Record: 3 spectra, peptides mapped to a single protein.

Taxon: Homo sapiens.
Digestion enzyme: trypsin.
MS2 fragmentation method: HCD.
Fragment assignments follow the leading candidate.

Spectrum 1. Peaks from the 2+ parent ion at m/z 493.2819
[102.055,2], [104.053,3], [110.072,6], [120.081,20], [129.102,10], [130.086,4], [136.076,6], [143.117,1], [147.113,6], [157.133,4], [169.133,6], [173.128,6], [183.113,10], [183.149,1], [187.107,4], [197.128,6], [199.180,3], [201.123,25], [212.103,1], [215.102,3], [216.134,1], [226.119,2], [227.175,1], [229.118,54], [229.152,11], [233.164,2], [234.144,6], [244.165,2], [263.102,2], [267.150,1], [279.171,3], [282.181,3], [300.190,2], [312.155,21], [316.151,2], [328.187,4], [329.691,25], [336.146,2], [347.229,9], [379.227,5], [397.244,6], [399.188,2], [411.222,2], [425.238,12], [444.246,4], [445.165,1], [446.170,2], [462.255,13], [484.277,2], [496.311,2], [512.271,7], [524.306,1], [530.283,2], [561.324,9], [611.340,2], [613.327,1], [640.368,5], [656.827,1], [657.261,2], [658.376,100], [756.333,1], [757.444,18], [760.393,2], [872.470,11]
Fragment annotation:
  129.102 y1-H2O
  130.086 y1-NH3
  147.113 y1
  169.133 internal VP-CO
  187.107 internal DV-CO
  197.128 internal VP
  201.123 a2
  215.102 internal DV
  216.134 y2-H2O
  229.118 b2
  234.144 y2
  300.190 a3
  312.155 internal DVP
  316.151 internal DLS
  328.187 b3
  329.691 y6^2+
  347.229 y3
  379.227 y7^2+
  397.244 a4
  411.222 internal DVPV
  425.238 b4
  444.246 y4-H2O
  462.255 y4
  484.277 p-H2O^2+
  496.311 a5
  512.271 internal PVDLS
  524.306 b5
  561.324 y5
  640.368 y6-H2O
  658.376 y6
  757.444 y7
  872.470 y8
Interpretation: LDVPVDLSK
Assignment confidence: secure
Other possibilities: -

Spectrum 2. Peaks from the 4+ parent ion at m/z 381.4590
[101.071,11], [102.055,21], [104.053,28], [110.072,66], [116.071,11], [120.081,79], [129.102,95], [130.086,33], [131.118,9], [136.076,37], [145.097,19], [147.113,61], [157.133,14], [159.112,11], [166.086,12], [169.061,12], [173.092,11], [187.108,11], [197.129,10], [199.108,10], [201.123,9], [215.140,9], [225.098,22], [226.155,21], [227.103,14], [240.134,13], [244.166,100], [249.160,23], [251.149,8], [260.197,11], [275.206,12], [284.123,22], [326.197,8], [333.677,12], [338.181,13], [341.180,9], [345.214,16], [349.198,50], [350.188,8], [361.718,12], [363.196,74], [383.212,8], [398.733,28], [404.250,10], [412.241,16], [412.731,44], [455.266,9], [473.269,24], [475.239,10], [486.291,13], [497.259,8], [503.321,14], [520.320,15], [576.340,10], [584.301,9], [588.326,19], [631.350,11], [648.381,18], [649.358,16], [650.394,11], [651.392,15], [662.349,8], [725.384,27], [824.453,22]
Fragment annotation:
  102.055 immonium E
  110.072 immonium H
  129.102 y1-H2O
  130.086 y1-NH3
  145.097 internal AT-CO
  147.113 y1
  173.092 internal AT
  197.129 internal VP
  199.108 internal TP
  225.098 b2
  226.155 y2-H2O
  227.103 internal PE
  244.166 y2
  251.149 internal HI
  284.123 internal PEG
  338.181 b3
  341.180 y7-H2O^2+
  345.214 y3
  350.188 y7^2+
  363.196 b6^2+
  412.731 b7^2+
  455.266 y5-H2O
  473.269 y5
  475.239 b4
  584.301 y6-H2O
  588.326 b5
  725.384 b6
  824.453 b7
Interpretation: SHIHLHVPEGATPK
Assignment confidence: secure
Other possibilities: -

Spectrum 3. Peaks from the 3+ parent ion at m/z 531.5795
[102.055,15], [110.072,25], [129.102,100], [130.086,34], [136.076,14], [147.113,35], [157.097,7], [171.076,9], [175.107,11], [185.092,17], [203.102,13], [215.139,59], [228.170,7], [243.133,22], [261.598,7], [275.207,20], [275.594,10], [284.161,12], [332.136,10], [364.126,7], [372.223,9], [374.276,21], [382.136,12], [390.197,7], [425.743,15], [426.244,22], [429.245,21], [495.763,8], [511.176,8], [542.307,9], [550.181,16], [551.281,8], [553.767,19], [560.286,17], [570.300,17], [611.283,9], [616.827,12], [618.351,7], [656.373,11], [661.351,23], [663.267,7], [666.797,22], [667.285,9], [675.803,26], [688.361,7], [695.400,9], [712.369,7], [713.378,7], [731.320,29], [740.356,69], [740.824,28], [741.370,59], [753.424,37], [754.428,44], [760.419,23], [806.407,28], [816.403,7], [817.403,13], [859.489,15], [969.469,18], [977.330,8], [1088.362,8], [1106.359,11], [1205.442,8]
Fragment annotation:
  102.055 immonium E
  110.072 immonium H
  129.102 y1-H2O
  130.086 y1-NH3
  136.076 immonium Y
  147.113 y1
  215.139 a2
  243.133 b2
  275.207 y2
  364.126 internal EDH-H2O
  374.276 y3
  382.136 internal EDH
  511.176 internal EEDH
  553.767 y9^2+
  611.283 y10^2+
  618.351 y5
  666.797 y11-H2O^2+
  667.285 y11-NH3^2+
  675.803 y11^2+
  731.320 y12-H2O^2+
  806.407 y7
  969.469 y8
Interpretation: LEEDHYGMEDVKK
Assignment confidence: secure
Other possibilities: -

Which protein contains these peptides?
Lon protease homolog, mitochondrial (LONP1, P36776).

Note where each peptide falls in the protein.
LEEDHYGMEDVKK (487-499), LDVPVDLSK (624-632), SHIHLHVPEGATPK (838-851).

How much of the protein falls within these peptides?
Sequence coverage: 36/959 residues, 4%.